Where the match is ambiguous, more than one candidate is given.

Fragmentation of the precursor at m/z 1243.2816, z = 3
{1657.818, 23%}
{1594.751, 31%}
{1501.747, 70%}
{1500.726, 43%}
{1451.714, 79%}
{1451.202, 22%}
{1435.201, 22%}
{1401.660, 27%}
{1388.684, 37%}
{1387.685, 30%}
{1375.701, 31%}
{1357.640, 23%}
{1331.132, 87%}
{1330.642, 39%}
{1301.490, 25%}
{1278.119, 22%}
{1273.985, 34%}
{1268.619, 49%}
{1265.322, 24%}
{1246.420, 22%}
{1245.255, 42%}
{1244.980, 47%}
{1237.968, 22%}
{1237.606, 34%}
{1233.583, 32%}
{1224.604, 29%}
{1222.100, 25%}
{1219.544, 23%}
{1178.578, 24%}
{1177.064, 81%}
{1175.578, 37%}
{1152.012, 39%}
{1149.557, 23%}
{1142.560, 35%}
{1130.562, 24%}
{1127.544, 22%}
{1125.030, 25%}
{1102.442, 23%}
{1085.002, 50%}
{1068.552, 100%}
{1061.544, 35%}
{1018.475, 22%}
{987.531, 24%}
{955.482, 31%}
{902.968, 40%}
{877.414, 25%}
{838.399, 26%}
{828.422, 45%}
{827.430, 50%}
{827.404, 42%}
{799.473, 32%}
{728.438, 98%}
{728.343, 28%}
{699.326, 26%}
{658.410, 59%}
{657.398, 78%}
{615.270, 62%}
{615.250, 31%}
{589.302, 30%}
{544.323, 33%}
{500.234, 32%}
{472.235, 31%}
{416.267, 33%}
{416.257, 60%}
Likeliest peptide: LGDDVDLVQIGNETHGYVGADLASLC(cam)SEAALQQIR, 0.45; LGDDVDLVQIGNETHGYVGADIASLC(cam)SEAALQQIR, 0.45
I/L variants: identical fragment masses.
Neutral mass: 3726.823 Da
Fragment annotation (best match):
416.257  y3
544.323  y4
657.398  y5
728.438  y6
799.473  y7
1175.578  y10
1375.701  y12
1061.544  y20++
1330.642  y25++
1451.202  y27++
500.234  b5
615.270  b6
728.343  b7
827.404  b8
955.482  b9
1068.552  b10
1085.002  b21++
1177.064  b23++
1500.726  b29++
1657.818  y15-NH3
1451.714  b14-H2O
1018.475  b20-H2O++
1268.619  b25-NH3++
472.235  a5
1237.606  precursor-NH3+++

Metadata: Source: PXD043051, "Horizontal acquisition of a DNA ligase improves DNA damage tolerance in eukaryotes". Sample: Adineta vaga. Proteins were subjected to digestion with trypsin. Which instrument? timsTOF Pro.